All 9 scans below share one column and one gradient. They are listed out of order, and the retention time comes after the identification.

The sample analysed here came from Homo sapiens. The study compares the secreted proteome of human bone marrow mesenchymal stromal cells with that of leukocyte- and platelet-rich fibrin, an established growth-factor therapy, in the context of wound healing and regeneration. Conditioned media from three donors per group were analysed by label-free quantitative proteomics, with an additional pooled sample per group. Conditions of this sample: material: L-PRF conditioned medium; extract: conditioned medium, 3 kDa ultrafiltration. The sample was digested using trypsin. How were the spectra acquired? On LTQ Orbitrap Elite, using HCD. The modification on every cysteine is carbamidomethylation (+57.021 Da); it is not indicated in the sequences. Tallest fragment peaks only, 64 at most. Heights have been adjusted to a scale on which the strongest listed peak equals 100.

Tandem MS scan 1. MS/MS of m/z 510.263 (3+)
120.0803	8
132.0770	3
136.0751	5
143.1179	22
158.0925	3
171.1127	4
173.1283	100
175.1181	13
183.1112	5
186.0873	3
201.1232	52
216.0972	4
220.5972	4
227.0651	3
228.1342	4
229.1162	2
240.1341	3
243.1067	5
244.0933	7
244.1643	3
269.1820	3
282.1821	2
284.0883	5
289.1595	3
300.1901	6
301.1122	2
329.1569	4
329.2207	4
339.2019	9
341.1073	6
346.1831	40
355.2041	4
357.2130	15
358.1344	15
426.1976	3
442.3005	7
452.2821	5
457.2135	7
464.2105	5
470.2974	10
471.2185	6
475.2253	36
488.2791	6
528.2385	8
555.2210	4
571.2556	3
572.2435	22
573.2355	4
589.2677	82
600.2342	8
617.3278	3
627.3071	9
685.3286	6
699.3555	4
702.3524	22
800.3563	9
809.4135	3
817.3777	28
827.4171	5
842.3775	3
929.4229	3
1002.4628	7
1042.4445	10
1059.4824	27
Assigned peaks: 143.1179 -> internal GI-28 | 158.0925 -> y1-17 | 171.1127 -> internal GI | 173.1283 -> a2 | 175.1181 -> y1 | 183.1112 -> b2-18 | 186.0873 -> internal GQ | 201.1232 -> b2 | 216.0972 -> internal QD-28 | 228.1342 -> internal LN | 229.1162 -> internal DL | 243.1067 -> internal GGQ | 244.0933 -> internal QD | 282.1821 -> b3-18 | 289.1595 -> y2 | 300.1901 -> b3 | 301.1122 -> internal GQD | 329.1569 -> y3-17 | 329.2207 -> a4 | 339.2019 -> b4-18 | 346.1831 -> y3 | 357.2130 -> b4 | 358.1344 -> internal GGQD | 442.3005 -> a5 | 452.2821 -> b5-18 | 457.2135 -> y4-18 | 470.2974 -> b5 | 471.2185 -> internal QDLN | 475.2253 -> y4 | 571.2556 -> y5-18 | 572.2435 -> y5-17 | 589.2677 -> y5 | 685.3286 -> y6-17 | 702.3524 -> y6 | 800.3563 -> y7-17 | 809.4135 -> b9-18 | 817.3777 -> y7 | 827.4171 -> b9 | 1002.4628 -> y9 | 1042.4445 -> y10-17 | 1059.4824 -> y10
Sequences that fit: {"SLVGIGGQDLNEGNR": "very strong, 99%"}
Eluted at 59.1 min

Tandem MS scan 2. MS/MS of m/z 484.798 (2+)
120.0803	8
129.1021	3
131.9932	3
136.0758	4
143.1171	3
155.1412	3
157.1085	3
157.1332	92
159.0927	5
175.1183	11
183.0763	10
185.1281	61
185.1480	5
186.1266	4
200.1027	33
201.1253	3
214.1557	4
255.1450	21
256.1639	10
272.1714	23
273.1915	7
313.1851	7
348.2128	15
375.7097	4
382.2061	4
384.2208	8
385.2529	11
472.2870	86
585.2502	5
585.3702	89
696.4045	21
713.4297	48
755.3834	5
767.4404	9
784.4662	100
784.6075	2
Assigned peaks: 157.1085 -> y1-18 | 157.1332 -> a2 | 175.1183 -> y1 | 185.1281 -> b2 | 200.1027 -> internal AQ | 255.1450 -> y2-17 | 256.1639 -> b3 | 272.1714 -> y2 | 313.1851 -> internal LAQ | 348.2128 -> y6-18^2 | 384.2208 -> b4 | 385.2529 -> y3 | 472.2870 -> y4 | 585.3702 -> y5 | 696.4045 -> y6-17 | 713.4297 -> y6 | 767.4404 -> y7-17 | 784.4662 -> y7
Sequences that fit: {"ALAQISLPR": "very strong, 99%"}
Eluted at 64.1 min

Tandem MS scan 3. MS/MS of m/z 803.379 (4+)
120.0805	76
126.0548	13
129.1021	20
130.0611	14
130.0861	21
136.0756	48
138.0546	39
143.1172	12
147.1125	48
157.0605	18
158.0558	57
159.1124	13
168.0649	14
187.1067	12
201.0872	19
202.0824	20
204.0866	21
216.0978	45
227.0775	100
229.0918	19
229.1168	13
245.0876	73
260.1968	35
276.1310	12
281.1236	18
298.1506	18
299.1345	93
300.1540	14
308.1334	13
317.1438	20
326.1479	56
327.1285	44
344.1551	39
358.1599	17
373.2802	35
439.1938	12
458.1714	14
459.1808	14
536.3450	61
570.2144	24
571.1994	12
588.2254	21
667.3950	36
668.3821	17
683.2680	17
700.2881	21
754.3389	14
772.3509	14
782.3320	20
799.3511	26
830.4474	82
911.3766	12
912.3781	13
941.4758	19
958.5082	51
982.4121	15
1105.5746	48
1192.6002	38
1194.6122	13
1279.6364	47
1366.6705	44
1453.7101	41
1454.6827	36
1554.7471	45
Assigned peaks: 120.0805 -> imm(F) | 129.1021 -> y1-18 | 130.0611 -> a1 | 130.0861 -> y1-17 | 136.0756 -> imm(Y) | 147.1125 -> y1 | 158.0558 -> b1 | 159.1124 -> internal SV-28 | 187.1067 -> internal SV | 201.0872 -> internal EA | 216.0978 -> internal SQ | 227.0775 -> b2-18 | 229.0918 -> internal NN | 229.1168 -> internal VE | 245.0876 -> b2 | 260.1968 -> y2 | 299.1345 -> internal SQT-18 | 300.1540 -> internal VEA | 317.1438 -> internal SQT | 326.1479 -> b3-18 | 327.1285 -> b3-17 | 344.1551 -> b3 | 358.1599 -> internal DEL | 373.2802 -> y3 | 439.1938 -> internal FQY | 458.1714 -> internal YMY | 459.1808 -> b4 | 536.3450 -> y4 | 570.2144 -> b5-18 | 571.1994 -> b5-17 | 588.2254 -> b5 | 830.4474 -> y6 | 911.3766 -> b8-18 | 912.3781 -> b8-18 13C | 941.4758 -> y7-17 | 958.5082 -> y7 | 1105.5746 -> y8 | 1192.6002 -> y9 | 1279.6364 -> y10 | 1366.6705 -> y11 | 1453.7101 -> y12 | 1554.7471 -> y13
Sequences that fit: {"[+43.0058]-NSVDELNNNVEAVSQTSSSSFQYMYLLK": "strong, 90%"}
Eluted at 157.4 min

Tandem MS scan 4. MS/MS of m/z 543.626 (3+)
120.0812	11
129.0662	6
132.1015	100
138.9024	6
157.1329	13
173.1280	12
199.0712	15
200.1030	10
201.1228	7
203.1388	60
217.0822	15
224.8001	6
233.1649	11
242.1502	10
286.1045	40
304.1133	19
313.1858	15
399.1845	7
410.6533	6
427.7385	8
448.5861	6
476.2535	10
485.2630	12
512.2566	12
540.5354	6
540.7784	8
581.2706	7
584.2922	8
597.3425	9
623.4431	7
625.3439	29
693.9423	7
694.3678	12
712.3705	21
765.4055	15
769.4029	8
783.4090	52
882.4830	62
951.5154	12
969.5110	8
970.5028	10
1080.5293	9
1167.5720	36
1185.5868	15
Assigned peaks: 120.0812 -> imm(F) | 132.1015 -> y1 | 173.1280 -> internal LS-28 | 199.0712 -> internal SE-18 | 200.1030 -> internal QA | 201.1228 -> internal LS | 203.1388 -> y2 | 217.0822 -> internal SE | 233.1649 -> a2 | 242.1502 -> internal IQ | 286.1045 -> internal SES-18 | 304.1133 -> internal SES | 313.1858 -> y3-18 | 476.2535 -> b9-18^2 | 485.2630 -> b9^2 | 512.2566 -> b4 | 540.7784 -> b10-18^2 | 584.2922 -> b11-18^2 | 625.3439 -> b5 | 694.3678 -> b6-18 | 712.3705 -> b6 | 765.4055 -> b7-18 | 783.4090 -> b7 | 882.4830 -> b8 | 969.5110 -> b9 | 1080.5293 -> b10-18 | 1167.5720 -> b11-18 | 1185.5868 -> b11
Sequences that fit: {"LFNHLSAVSESIQAL": "very strong, 99%"}
Eluted at 110.9 min

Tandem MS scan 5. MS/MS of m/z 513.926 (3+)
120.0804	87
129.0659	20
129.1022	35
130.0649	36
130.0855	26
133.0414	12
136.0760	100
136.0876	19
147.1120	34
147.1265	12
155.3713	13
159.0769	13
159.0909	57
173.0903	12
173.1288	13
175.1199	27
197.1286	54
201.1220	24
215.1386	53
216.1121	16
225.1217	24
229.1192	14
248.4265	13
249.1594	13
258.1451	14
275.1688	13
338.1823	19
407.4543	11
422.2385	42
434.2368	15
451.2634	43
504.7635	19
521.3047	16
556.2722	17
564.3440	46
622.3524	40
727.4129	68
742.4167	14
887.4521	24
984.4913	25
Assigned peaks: 133.0414 -> imm(C(cam)) | 136.0760 -> imm(Y) | 175.1199 -> y1 | 201.1220 -> a2 | 229.1192 -> b2 | 338.1823 -> y2 | 434.2368 -> y3-17 | 451.2634 -> y3 | 556.2722 -> b5 | 564.3440 -> y4 | 727.4129 -> y5 | 887.4521 -> y6 | 984.4913 -> y7
Sequences that fit: {"LDAQQPCYLLYR": "very strong, 99%"}
Eluted at 83.2 min

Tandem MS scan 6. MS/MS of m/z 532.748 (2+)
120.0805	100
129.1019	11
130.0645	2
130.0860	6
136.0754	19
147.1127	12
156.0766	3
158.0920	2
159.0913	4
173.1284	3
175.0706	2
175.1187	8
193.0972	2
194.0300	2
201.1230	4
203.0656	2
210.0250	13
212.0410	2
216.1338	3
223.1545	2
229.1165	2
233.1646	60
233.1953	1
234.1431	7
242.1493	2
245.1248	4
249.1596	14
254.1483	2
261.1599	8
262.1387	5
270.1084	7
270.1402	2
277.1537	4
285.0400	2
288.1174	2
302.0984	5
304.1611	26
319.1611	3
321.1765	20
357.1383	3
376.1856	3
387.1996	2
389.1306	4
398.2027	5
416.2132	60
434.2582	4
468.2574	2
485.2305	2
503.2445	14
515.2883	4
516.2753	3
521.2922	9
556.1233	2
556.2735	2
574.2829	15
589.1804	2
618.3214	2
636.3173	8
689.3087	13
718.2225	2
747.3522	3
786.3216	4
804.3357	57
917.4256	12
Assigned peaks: 120.0805 -> imm(F) | 129.1019 -> y1-18 | 130.0860 -> y1-17 | 147.1127 -> y1 | 201.1230 -> internal LD-28 | 229.1165 -> internal LD | 233.1646 -> a2 | 261.1599 -> b2 | 262.1387 -> y2 | 270.1084 -> internal PGD | 302.0984 -> internal DDA | 319.1611 -> y3 | 357.1383 -> internal SPGD | 376.1856 -> b3 | 389.1306 -> internal DDAS | 398.2027 -> y4-18 | 416.2132 -> y4 | 485.2305 -> y5-18 | 503.2445 -> y5 | 556.2735 -> y6-18 | 574.2829 -> y6 | 689.3087 -> y7 | 786.3216 -> y8-18 | 804.3357 -> y8 | 917.4256 -> y9
Sequences that fit: {"FLDDASPGDK": "very strong, 99%"}
Eluted at 34.1 min

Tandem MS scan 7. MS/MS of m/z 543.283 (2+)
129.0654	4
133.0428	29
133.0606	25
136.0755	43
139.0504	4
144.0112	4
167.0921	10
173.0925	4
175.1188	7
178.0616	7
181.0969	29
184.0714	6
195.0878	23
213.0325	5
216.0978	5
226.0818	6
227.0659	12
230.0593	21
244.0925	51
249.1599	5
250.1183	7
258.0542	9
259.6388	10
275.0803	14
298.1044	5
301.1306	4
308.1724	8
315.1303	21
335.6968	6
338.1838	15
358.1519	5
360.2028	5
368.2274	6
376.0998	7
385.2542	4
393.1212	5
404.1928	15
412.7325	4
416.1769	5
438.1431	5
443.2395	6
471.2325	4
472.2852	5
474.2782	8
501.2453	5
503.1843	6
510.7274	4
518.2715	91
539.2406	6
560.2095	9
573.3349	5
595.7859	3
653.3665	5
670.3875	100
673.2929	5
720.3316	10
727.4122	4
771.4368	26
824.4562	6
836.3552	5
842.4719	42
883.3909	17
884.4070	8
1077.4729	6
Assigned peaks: 175.1188 -> y1 | 216.0978 -> a2 | 226.0818 -> b2-18 | 227.0659 -> b2-17 | 244.0925 -> b2 | 298.1044 -> b3-17 | 315.1303 -> b3 | 335.6968 -> y6^2 | 368.2274 -> y3-17 | 385.2542 -> y3 | 412.7325 -> y8-18^2 | 416.1769 -> b4 | 472.2852 -> y4 | 573.3349 -> y5 | 653.3665 -> y6-17 | 670.3875 -> y6 | 771.4368 -> y7 | 824.4562 -> y8-18 | 842.4719 -> y8
Sequences that fit: {"DQATPTSPIR": "very strong, 99%"}
Eluted at 30.7 min

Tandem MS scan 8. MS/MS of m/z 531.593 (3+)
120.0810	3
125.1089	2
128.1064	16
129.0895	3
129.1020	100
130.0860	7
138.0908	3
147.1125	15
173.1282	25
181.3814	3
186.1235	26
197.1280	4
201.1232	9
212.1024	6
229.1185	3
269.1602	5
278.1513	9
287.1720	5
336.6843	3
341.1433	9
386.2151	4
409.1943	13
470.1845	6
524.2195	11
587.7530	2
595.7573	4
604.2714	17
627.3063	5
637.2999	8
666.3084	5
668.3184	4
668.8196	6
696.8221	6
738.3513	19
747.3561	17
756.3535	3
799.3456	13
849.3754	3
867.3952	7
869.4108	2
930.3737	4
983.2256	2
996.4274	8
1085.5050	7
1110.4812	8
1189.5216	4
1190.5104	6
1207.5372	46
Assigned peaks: 129.1020 -> y1-18 | 130.0860 -> y1-17 | 147.1125 -> y1 | 173.1282 -> a2 | 186.1235 -> internal GK | 201.1232 -> b2 | 212.1024 -> internal PN | 229.1185 -> internal LD | 269.1602 -> internal TGK-18 | 278.1513 -> y2 | 287.1720 -> internal TGK | 341.1433 -> internal PNE | 409.1943 -> y3 | 470.1845 -> internal PNEE | 524.2195 -> y4 | 595.7573 -> y10-17^2 | 604.2714 -> y10^2 | 637.2999 -> y5 | 668.3184 -> y11^2 | 668.8196 -> y11^2 13C | 696.8221 -> y12^2 | 738.3513 -> y6 | 747.3561 -> y13^2 | 849.3754 -> y7-18 | 867.3952 -> y7 | 996.4274 -> y8 | 1110.4812 -> y9 | 1189.5216 -> y10-18 | 1190.5104 -> y10-17 | 1207.5372 -> y10
Sequences that fit: {"VTGKPNEETLDMMK": "very strong, 99%"}
Eluted at 36.5 min

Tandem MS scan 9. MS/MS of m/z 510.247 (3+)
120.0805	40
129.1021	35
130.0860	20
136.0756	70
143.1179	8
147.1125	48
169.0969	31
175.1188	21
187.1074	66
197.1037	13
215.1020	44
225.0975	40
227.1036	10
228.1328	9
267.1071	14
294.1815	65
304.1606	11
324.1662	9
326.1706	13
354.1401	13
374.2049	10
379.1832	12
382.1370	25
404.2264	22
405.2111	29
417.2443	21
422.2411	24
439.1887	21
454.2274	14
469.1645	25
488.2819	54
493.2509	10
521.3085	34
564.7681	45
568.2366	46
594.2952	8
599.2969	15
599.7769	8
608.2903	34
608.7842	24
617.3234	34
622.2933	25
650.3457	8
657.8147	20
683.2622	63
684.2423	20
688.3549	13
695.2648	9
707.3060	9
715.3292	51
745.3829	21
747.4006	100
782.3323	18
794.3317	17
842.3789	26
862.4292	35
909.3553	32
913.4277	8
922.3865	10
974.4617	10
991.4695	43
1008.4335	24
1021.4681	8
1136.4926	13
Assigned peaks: 120.0805 -> imm(F) | 129.1021 -> y1-18 | 130.0860 -> y1-17 | 147.1125 -> y1 | 187.1074 -> a2 | 197.1037 -> internal SH-28 | 215.1020 -> b2 | 225.0975 -> internal SH | 227.1036 -> internal PE | 228.1328 -> internal VQ | 267.1071 -> internal HE | 294.1815 -> y2 | 324.1662 -> internal VSH | 326.1706 -> internal PEV | 354.1401 -> internal SHE | 374.2049 -> y6^2 | 382.1370 -> internal HED | 404.2264 -> y3-18 | 405.2111 -> y3-17 | 422.2411 -> y3 | 454.2274 -> internal PEVQ | 469.1645 -> internal SHED | 521.3085 -> y4 | 564.7681 -> y9^2 | 599.7769 -> y10-17^2 | 608.2903 -> y10^2 | 650.3457 -> y5 | 657.8147 -> y11^2 | 715.3292 -> y12^2 | 747.4006 -> y6 | 782.3323 -> b7 | 862.4292 -> y7 | 991.4695 -> y8 | 1008.4335 -> b9
Sequences that fit: {"VDVSHEDPEVQFK": "very strong, 99%"}
Eluted at 42.4 min